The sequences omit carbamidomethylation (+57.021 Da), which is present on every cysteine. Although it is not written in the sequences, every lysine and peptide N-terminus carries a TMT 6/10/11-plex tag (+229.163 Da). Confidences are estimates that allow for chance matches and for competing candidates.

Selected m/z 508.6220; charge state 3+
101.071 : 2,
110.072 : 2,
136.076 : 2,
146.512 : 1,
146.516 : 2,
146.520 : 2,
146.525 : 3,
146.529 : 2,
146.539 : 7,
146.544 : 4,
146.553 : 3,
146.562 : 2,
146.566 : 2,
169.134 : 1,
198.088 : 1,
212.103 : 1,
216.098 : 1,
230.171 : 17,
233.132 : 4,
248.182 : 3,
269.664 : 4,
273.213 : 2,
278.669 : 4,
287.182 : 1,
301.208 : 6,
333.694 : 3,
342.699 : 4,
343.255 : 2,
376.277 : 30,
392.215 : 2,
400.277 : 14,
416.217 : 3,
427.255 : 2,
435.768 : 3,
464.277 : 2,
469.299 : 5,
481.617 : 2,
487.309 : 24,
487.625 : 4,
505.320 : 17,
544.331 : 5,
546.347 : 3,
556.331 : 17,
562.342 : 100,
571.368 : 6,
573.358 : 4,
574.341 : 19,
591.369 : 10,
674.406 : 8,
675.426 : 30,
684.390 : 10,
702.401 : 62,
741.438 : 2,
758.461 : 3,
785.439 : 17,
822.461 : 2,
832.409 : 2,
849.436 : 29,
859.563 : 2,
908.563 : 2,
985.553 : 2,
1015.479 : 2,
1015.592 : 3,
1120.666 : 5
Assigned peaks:
Imm-Q 101.071
internal SQ-H2O 198.088
internal SQ 216.098
intact tag 230.171
a1 273.213
b1 301.208
y1 376.277
b2 400.277
b3-H2O 469.299
b3 487.309
y2 505.320
y3-H2O 544.331
a4 546.347
b4-H2O 556.331
y3 562.342
b4 574.341
a5 674.406
y4 675.426
b5-H2O 684.390
b5 702.401
y5-CH4SO 758.461
b6-CH4SO 785.439
y5 822.461
b6-NH3 832.409
b6 849.436
Leading candidate: AVSSQM(+15.99)IGQ(+0.98)K
Conf.: almost certain
PTMs: oxidation on M6 and deamidation on Q9; Molecular formula: C59[13C]8H116N14[15N]2O21S; Mass error: +0.7 ppm; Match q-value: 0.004; Measured neutral mass: 1522.844 Da; Residues the ladder does not order: none

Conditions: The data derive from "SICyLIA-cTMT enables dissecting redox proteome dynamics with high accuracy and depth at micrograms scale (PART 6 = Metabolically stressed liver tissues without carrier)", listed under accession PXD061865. Sample origin: Mus musculus. Experimental condition: strain: C57BL/6J background; material: liver; tmt channels: wild type and ob/ob mouse livers. Protein cleavage by trypsin. MS used: Orbitrap Fusion Lumos. Note that fragments of known charge are reported as if singly charged.